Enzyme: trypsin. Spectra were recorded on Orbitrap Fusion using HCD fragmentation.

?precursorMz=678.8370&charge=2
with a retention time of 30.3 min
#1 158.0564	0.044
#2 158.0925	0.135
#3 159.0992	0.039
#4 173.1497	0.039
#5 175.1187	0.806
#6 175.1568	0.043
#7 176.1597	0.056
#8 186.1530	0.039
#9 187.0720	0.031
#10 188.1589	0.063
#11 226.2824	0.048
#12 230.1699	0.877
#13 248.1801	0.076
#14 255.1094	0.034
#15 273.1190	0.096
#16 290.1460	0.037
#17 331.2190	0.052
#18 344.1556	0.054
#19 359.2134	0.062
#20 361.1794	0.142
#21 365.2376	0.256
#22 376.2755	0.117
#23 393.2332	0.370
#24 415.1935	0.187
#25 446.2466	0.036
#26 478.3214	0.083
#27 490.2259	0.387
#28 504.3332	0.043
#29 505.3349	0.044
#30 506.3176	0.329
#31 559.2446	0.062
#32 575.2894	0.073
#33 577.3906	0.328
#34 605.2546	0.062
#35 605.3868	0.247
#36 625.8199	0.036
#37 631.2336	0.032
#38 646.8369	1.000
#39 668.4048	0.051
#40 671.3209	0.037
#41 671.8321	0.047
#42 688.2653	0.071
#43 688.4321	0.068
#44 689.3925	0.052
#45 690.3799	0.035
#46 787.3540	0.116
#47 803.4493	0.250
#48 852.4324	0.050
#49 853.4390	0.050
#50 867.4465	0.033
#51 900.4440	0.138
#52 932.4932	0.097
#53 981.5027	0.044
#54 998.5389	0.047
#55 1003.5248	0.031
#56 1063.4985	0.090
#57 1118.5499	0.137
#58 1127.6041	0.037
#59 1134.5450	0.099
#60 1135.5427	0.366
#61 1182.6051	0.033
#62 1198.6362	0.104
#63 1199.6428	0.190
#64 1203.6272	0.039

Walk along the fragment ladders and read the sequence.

Neutral mass 1355.659 Da (precursor m/z 678.8370, 2+).

y ladder, starting at 19.018 for water plus a proton, read from the C-terminus:
y1 175.1187: +156.1009 = R
y2 290.1460: +115.0273 = D
y3 361.1794: +71.0334 = A
y4 490.2259: +129.0465 = E
y5 605.2546: +115.0287 = D
MH+ exceeds the last y ion by 751.41, corresponding to a stretch of undetermined residues

Starting from a proton (1.007), the b series reads from the N-terminus:
b1 393.2332: +392.2259 = Y with the terminal +229.16
b2 506.3176: +113.0844 = L/I
b3 605.3868: +99.0692 = V
b5 867.4465: +262.0597 = a gap (could be D + M(+15.99), in either order)

Between the cleavages of b 605.3868 and y 605.2546, by the precursor mass: 147.03 = M(+15.99)

With a calculated mass of 1355.659 Da, [TMT6plex]-YLVM[Oxidation]DEADR is the matched peptide. These steps cannot tell L from I.

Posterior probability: 99%
Interpreted peaks: 175.1187: y1, 290.1460: y2, 361.1794: y3, 490.2259: y4, 605.2546: y5, 393.2332: b1, 506.3176: b2, 605.3868: b3, 867.4465: b5, 158.0925: y1-NH3, 273.1190: y2-NH3, 344.1556: y3-NH3, 787.3540: y7-CH4SO, 900.4440: y8-CH4SO, 803.4493: b5-CH4SO, 932.4932: b6-CH4SO, 1003.5248: b7-CH4SO, 1118.5499: b8-CH4SO, 365.2376: a1, 478.3214: a2, 577.3906: a3, 646.8369: prec-CH4SO 2+, 230.1699: tag ion